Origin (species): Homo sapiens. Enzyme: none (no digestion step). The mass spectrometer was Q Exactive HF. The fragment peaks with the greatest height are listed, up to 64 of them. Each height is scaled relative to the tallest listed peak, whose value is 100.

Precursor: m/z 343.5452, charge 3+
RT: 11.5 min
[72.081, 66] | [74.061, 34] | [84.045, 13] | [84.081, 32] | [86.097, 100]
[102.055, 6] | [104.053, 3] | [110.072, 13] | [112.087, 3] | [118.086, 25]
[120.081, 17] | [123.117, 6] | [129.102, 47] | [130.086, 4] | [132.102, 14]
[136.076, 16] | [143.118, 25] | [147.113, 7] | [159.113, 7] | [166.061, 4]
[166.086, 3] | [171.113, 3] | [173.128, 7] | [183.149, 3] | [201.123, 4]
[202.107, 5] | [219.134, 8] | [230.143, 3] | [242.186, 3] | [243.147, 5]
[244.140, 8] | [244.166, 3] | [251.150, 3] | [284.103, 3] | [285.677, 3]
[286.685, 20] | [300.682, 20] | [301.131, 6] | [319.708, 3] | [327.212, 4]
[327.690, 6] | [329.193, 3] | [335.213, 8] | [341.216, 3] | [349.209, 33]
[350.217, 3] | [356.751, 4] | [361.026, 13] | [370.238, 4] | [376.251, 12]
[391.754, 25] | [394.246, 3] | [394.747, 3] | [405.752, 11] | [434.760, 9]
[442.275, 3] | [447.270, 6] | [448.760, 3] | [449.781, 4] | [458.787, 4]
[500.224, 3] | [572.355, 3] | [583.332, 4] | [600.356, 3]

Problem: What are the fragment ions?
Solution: 118.086 is y1 +V; 219.134 is y2 +T; 244.140 is b4++; 600.356 is b5 +I; 300.682 is b5++; 349.209 is b6++ +P; 405.752 is b7++ +I; 201.123 is y2-H2O; 583.332 is b5-NH3; 447.270 is b8-H2O++; 72.081 is immonium V; 74.061 is immonium T; 86.097 is immonium L/I; 112.087 is immonium R-NH3

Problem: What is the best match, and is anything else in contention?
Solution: RRSSIPITV
Conf.: high, 99%
Close rivals: none in contention

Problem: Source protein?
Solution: DNA replication licensing factor MCM5 (MCM5, P33992), residues 602 to 610.

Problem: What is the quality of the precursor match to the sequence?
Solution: Taking 343.5452 as the calculated m/z, the error equals -0.1 ppm.

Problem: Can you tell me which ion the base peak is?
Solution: m/z 86.097 corresponds to immonium L/I, i.e. the immonium ion of leucine or isoleucine.